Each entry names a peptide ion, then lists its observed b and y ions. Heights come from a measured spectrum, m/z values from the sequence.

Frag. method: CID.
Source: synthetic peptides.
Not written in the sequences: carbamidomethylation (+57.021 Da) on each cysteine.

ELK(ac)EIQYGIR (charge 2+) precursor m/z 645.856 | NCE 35
[
288.203/7 [y2]
345.224/36 [y3]
413.239/10 [b3]
508.288/46 [y4]
524.793/77 [y8++]
542.282/4 [b4]
581.335/2 [y9++]
636.346/100 [y5]
655.366/3 [b5]
749.430/33 [y6]
783.425/6 [b6]
878.473/45 [y7]
946.488/5 [b7]
1003.509/2 [b8]
1048.579/4 [y8]
1116.594/4 [b9]
]

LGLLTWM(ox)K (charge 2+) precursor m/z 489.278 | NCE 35
[
147.113/2 [y1]
171.113/6 [b2]
284.197/38 [b3]
294.148/5 [y2]
397.281/19 [b4]
404.225/27 [y6++]
432.736/4 [y7++]
480.228/100 [y3]
498.329/5 [b5]
581.275/96 [y4]
684.408/2 [b6]
694.359/76 [y5]
807.443/23 [y6]
831.443/9 [b7]
864.465/25 [y7]
]

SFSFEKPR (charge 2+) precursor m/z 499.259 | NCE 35
[
175.119/2 [y1]
235.108/20 [b2]
272.172/16 [y2]
322.140/8 [b3]
338.692/10 [y5++]
382.208/100 [y6++]
400.267/30 [y3]
455.743/15 [y7++]
529.309/35 [y4]
598.251/5 [b5]
676.378/33 [y5]
763.410/77 [y6]
]

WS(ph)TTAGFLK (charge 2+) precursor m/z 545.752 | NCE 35
[
260.197/41 [y2]
268.166/1 [y5++]
318.689/2 [y6++]
354.085/36 [b2]
369.213/4 [y7++]
407.265/11 [y3]
452.712/9 [y8++]
455.133/3 [b3]
464.287/54 [y4]
535.324/39 [y5]
627.217/3 [b5]
636.372/62 [y6]
684.239/2 [b6]
737.419/100 [y7]
831.307/4 [b7]
904.418/37 [y8]
944.391/3 [b8]
]